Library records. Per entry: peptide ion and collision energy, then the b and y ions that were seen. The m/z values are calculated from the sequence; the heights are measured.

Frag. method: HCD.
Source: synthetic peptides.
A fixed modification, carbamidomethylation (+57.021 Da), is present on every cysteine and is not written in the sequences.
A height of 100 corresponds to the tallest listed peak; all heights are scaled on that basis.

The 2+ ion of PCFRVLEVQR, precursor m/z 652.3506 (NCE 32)
175.12 [100] (y1)
258.09 [41] (b2)
303.18 [10] (y2)
402.25 [54] (y3)
405.16 [6] (b3)
451.73 [15] (b7^2)
501.27 [17] (b8^2)
523.81 [23] (y8^2)
531.29 [15] (y4)
561.26 [12] (b4)
565.29 [10] (b9^2)
660.33 [4] (b5)
743.44 [28] (y6)
773.41 [10] (b6)
902.46 [74] (b7)
1001.52 [29] (b8)
1129.58 [42] (b9)

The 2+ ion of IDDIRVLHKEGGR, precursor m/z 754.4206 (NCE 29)
175.12 [3] (y1)
229.12 [1] (b2)
289.16 [8] (y3)
344.15 [1] (b3)
418.20 [1] (y4)
526.31 [2] (y9^2)
545.82 [1] (b9^2)
546.30 [1] (y5)
582.85 [100] (y10^2)
610.34 [1] (b10^2)
613.33 [2] (b5)
638.85 [1] (b11^2)
640.37 [39] (y11^2)
683.36 [2] (y6)
697.88 [1] (y12^2)
712.40 [1] (b6)
796.44 [2] (y7)
825.48 [1] (b7)
895.51 [3] (y8)
962.54 [1] (b8)
1090.64 [1] (b9)
1219.68 [3] (b10)
1333.72 [1] (b12)

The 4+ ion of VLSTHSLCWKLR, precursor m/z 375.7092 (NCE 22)
175.12 [1] (y1)
213.16 [6] (b2)
269.65 [1] (b5^2)
288.20 [3] (y2)
367.20 [20] (y8^3)
381.71 [2] (y5^2)
400.88 [11] (y9^3)
416.30 [3] (y3)
429.89 [96] (y10^3)
438.25 [1] (y6^2)
467.59 [100] (y11^3)
481.77 [14] (y7^2)
550.30 [19] (y8^2)
600.82 [12] (y9^2)
602.38 [4] (y4)
606.81 [1] (b10^2)
644.33 [15] (y10^2)
762.41 [1] (y5)
875.49 [1] (y6)
962.52 [2] (y7)

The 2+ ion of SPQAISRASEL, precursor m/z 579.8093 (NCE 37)
132.10 [7] (y1)
185.09 [21] (b2)
261.14 [1] (y2)
313.15 [12] (b3)
370.71 [1] (b7^2)
384.19 [18] (b4)
406.22 [2] (b8^2)
419.21 [1] (y4)
449.74 [1] (b9^2)
497.27 [2] (b5)
536.29 [12] (y10^2)
575.31 [6] (y5)
662.35 [48] (y6)
740.40 [2] (b7)
775.43 [54] (y7)
811.44 [3] (b8)
846.47 [100] (y8)
898.47 [3] (b9)
974.53 [56] (y9)
1027.52 [3] (b10)
1071.58 [2] (y10)

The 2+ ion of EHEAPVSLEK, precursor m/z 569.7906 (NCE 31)
147.11 [50] (y1)
267.11 [94] (b2)
276.16 [32] (y2)
389.24 [6] (y3)
396.15 [43] (b3)
467.19 [16] (b4)
476.27 [20] (y4)
505.27 [56] (y9^2)
663.31 [7] (b6)
672.39 [85] (y6)
743.43 [53] (y7)
750.34 [12] (b7)
863.43 [9] (b8)
872.47 [100] (y8)
992.47 [8] (b9)

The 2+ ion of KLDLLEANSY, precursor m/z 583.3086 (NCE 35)
182.08 [100] (y1)
242.19 [7] (b2)
269.11 [75] (y2)
292.19 [2] (b5^2)
356.72 [3] (b6^2)
357.21 [18] (b3)
383.16 [5] (y3)
392.23 [1] (b7^2)
449.26 [1] (b8^2)
454.19 [1] (y4)
470.30 [20] (b4)
492.77 [9] (b9^2)
583.38 [30] (b5)
696.32 [1] (y6)
712.42 [24] (b6)
783.46 [22] (b7)
897.50 [16] (b8)
984.54 [7] (b9)

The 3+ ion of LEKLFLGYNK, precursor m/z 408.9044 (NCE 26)
147.11 [6] (y1)
212.61 [1] (y3^2)
241.12 [2] (y4^2)
242.66 [1] (b4^2)
243.13 [7] (b2)
261.16 [23] (y2)
297.67 [5] (y5^2)
316.19 [2] (b5^2)
371.23 [10] (b3)
372.74 [1] (b6^2)
401.25 [1] (b7^2)
424.22 [11] (y3)
481.24 [100] (y4)
484.31 [9] (b4)
491.79 [18] (y8^2)
556.31 [21] (y9^2)
594.32 [27] (y5)
631.38 [22] (b5)
741.39 [17] (y6)
744.47 [1] (b6)
801.49 [1] (b7)
854.48 [18] (y7)
964.55 [1] (b8)

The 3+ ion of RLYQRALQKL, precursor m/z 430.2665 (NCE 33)
132.10 [29] (y1)
260.20 [11] (y2)
270.19 [8] (b2)
281.16 [2] (b4^2)
359.21 [39] (b5^2)
394.73 [34] (b6^2)
433.26 [11] (b3)
451.27 [74] (b7^2)
515.30 [100] (b8^2)
561.31 [7] (b4)
579.35 [79] (b9^2)
901.54 [3] (b7)